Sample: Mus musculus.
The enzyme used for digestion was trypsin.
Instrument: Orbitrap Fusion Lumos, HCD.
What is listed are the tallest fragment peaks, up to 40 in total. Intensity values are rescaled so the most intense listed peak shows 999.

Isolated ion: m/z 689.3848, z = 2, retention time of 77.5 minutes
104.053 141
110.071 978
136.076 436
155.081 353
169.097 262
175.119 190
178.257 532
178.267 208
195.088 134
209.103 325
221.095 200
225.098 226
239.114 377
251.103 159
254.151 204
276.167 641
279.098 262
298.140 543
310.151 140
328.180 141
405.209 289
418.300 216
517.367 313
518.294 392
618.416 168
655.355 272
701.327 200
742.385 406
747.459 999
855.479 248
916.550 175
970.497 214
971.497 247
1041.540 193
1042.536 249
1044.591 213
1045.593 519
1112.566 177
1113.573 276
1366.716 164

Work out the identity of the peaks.
221.095 y2, 418.300 b1, 517.367 b2, 618.416 b3, 747.459 b4, 1044.591 b7, 104.053 imm M

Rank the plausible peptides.
(tmtpro)-LVTEPAEIMA
Posterior probability: 99%
Next best: none found

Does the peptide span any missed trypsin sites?
No site was missed.

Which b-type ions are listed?
b1, b2, b3, b4 and b7.